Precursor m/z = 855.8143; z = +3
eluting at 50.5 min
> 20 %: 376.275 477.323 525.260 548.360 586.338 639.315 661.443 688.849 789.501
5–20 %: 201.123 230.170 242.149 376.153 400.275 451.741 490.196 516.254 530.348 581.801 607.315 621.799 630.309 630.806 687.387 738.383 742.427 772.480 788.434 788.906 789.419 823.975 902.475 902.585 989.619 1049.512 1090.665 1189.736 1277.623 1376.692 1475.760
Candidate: [TMT6plex]-AVGETTNM[Oxidation]LDVVTSLQLATK[TMT6plex]
Conf.: confident, 99%
Mods: a TMT 6/10/11-plex tag on the N-terminus, oxidation on M8 and a TMT 6/10/11-plex tag on K20; Formula: C105[13C]8H195N25[15N]2O37S; Precursor mass error: +2.9 ppm; Matched intensity: 64%; Bond coverage: 16 of 19; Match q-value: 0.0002; From protein: Sulfurtransferase-like selenium metabolism protein YedF (yedF, A0ABX6NBY2); Residues: 183-202; Protein's organism: Oceanidesulfovibrio marinus
Peaks accounted for: 201.123 -> internal VT, 230.170 -> intact tag, 242.149 -> internal LQ, 376.153 -> internal M[Oxidation]LD, 376.275 -> y1+, 400.275 -> b2+, 477.323 -> y2+, 490.196 -> internal NM[Oxidation]LD, 530.348 -> y3-H2O+, 548.360 -> y3+, 586.338 -> b4+, 661.443 -> y4+, 687.387 -> b5+, 772.480 -> y5-NH3+, 788.434 -> b6+, 789.501 -> y5+, 902.475 -> b7+, 902.585 -> y6+, 989.619 -> y7+, 1049.512 -> b8+, 1090.665 -> y8+, 1189.736 -> y9+, 1277.623 -> b10+, 1376.692 -> b11+, 1475.760 -> b12+

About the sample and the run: The analysed material came from Oceanidesulfovibrio marinus. Sample details: run type: fraction series; strain: CS1; material: cells. Enzyme: trypsin. Fragmentation was carried out by HCD, with Q Exactive Plus as the instrument.